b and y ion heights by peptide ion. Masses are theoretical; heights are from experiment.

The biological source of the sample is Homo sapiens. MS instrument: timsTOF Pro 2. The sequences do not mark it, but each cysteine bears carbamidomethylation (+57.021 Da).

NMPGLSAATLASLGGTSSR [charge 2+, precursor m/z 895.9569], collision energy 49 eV
835.427:1000 (y9+);764.390:609 (y8+);
677.358:299 (y7+);1120.596:287 (y12+);
246.091:267 (b2+);507.252:255 (y5+);
343.143:239 (b3+);400.165:237 (b4+);
742.355:237 (b8+);1278.665:225 (y14+);
600.281:224 (b6+);948.511:210 (y10+);
564.274:209 (y6+);513.249:197 (b5+);
349.183:167 (y3+);956.487:165 (b10+);
1191.633:152 (y13+);671.318:150 (b7+);
1027.524:147 (b11+);450.231:130 (y4+);
1049.559:122 (y11+);262.151:104 (y2+);
1448.770:99 (y16+);843.403:92 (b9+);
1545.823:87 (y17+)

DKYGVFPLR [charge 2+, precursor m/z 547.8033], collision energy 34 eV
851.477:1000 (y7+);688.414:915 (y6+);
631.393:610 (y5+);244.129:556 (b2+);
563.282:430 (b5+);385.256:354 (y3+);
407.193:323 (b3+);532.324:233 (y4+);
710.351:184 (b6+);920.488:157 (b8+)

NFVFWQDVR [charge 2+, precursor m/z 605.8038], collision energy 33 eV
850.421:1000 (y6+);361.187:672 (b3+);
703.352:504 (y5+);949.489:442 (y7+);
262.119:439 (b2+);517.273:415 (y4+);
274.187:311 (y2+);389.214:194 (y3+);
508.255:143 (b4+);1096.557:143 (y8+)

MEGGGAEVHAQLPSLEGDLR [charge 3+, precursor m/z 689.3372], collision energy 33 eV
903.461:1000 (y18++);886.463:679 (y8+);
1180.542:534 (b12+);261.090:509 (b2+);
999.547:503 (y9+);668.354:463 (y12++);
632.234:460 (b7+);874.950:438 (y17++);
803.880:389 (b16++);589.294:383 (y5+);
318.112:358 (b3+);717.889:336 (y13++);
443.735:333 (y8++);432.155:330 (b5+);
967.982:330 (y19++);500.277:312 (y9++);
846.439:312 (y16++);288.203:290 (y2+);
590.774:259 (b12++);534.232:244 (b11++);
789.410:244 (y7+);682.817:238 (b14++);
889.904:225 (b18++);375.133:204 (b4+);
702.378:204 (y6+);1067.458:204 (b11+);
460.251:191 (y4+);503.192:176 (b6+);
1477.710:157 (b15+);868.362:117 (b9+);
1335.702:86 (y12+);1198.643:83 (y11+);
782.410:77 (y14++);817.928:74 (y15++)

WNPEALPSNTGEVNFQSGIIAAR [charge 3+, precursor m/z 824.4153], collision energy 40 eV
880.950:1000 (y17++);962.542:918 (y9+);
481.775:898 (y9++);598.262:827 (b5+);
1076.585:714 (y10+);600.383:653 (y6+);
687.415:653 (y7+);1304.696:653 (y12+);
711.346:643 (b6+);815.473:521 (y8+);
808.399:469 (b7+);1009.474:469 (b9+);
527.225:439 (b4+)

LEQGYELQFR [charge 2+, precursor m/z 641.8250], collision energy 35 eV
563.330:1000 (y4+);912.457:955 (y7+);
371.193:701 (b3+);428.214:650 (b4+);
450.246:604 (y3+);833.404:486 (b7+);
1040.516:475 (y8+);243.134:424 (b2+);
692.373:407 (y5+);591.277:350 (b5+);
322.187:328 (y2+);855.436:288 (y6+);
1169.559:260 (y9+);720.320:62 (b6+)

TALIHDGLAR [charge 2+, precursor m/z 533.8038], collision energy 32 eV
781.432:1000 (y7+);668.347:992 (y6+);
416.262:532 (y4+);531.289:358 (y5+);
286.176:240 (b3+);892.489:160 (b9+);
894.516:154 (y8+);536.319:150 (b5+);
399.260:136 (b4+);651.346:124 (b6+);
965.553:40 (y9+)

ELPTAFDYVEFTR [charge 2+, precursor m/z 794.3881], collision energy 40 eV
1076.505:1000 (y8+);929.436:789 (y7+);
814.409:620 (y6+);1147.542:611 (y9+);
552.278:585 (y4+);651.346:421 (y5+);
243.134:408 (b2+);1345.642:335 (y11+);
441.234:254 (b4+);937.430:226 (b8+);
340.187:214 (b3+);659.340:205 (b6+);
276.167:197 (y2+);1036.499:175 (b9+);
1248.589:150 (y10+);774.367:122 (b7+);
423.235:117 (y3+);512.271:94 (b5+)

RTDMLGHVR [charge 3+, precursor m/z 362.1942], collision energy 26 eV
373.183:1000 (b3+);581.352:839 (y5+);
504.223:780 (b4+);468.268:712 (y4+);
258.156:605 (b2+);274.187:512 (y2+);
674.329:424 (b6+);411.246:385 (y3+);
811.388:371 (b7+);617.308:239 (b5+)